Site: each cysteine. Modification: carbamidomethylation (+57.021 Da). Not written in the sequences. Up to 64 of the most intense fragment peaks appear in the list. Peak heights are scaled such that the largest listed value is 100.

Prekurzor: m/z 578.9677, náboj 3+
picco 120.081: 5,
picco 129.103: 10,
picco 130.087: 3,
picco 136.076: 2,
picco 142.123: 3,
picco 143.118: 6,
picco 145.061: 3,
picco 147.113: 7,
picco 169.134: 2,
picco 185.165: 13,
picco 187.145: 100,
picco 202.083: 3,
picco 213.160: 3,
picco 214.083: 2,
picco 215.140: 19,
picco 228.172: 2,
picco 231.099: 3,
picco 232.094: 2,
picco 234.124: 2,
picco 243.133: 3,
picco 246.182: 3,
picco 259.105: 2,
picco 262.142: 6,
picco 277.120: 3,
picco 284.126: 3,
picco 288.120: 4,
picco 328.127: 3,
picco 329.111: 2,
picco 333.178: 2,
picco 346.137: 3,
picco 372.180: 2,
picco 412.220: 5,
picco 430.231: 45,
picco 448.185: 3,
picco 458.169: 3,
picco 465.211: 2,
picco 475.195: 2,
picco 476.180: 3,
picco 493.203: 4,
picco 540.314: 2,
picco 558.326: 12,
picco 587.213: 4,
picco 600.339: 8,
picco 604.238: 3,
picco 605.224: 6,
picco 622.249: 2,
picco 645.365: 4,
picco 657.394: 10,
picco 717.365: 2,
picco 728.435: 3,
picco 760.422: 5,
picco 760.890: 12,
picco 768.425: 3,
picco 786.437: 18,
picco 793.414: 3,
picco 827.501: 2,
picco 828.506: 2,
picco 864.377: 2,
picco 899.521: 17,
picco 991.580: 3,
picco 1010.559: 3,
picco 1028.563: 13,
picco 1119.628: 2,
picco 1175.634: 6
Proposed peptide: TLSGSNFEIEVKPADK, probability 99%
Modifications: none
Elemental formula: C76H123N19O27
Calculated mass: 1733.8836 Da
Precursor error: -1.3 ppm
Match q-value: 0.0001
Measured neutral mass: 1733.881 Da
Order not fixed by the main ion series: T1-L2, G4-N6
Peak annotations: 120.081 [imm(F)] | 129.103 [y1-H2O] | 130.087 [y1-NH3] | 145.061 [int. SG] | 147.113 [y1] | 187.145 [a2] | 202.083 [int. SN] | 214.083 [int. SGS-H2O] | 215.140 [b2] | 228.172 [int. VK] | 232.094 [int. SGS] | 243.133 [int. EI] | 259.105 [int. GSN] | 262.142 [y2] | 277.120 [int. FE] | 284.126 [int. PAD] | 333.178 [y3] | 346.137 [int. SGSN] | 372.180 [int. EIE] | 412.220 [y4-H2O] | 430.231 [y4] | 540.314 [y5-H2O] | 558.326 [y5] | 657.394 [y6] | 717.365 [y13 2+] | 760.890 [y14 2+] | 768.425 [y7-H2O] | 786.437 [y7] | 899.521 [y8] | 1010.559 [y9-H2O] | 1028.563 [y9] | 1175.634 [y10]

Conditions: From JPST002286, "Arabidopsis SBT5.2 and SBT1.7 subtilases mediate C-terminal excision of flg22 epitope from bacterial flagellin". Conditions of this sample: organism: Arabidopsis thaliana; strain: Columbia; material: submerged culture medium; genotype: wild type; medium: B5 liquid medium with 1% sucrose; extract: Lys-C/trypsin digest. The peptides result from digestion with trypsin. The instrument was Q Exactive, and the fragmentation method was HCD.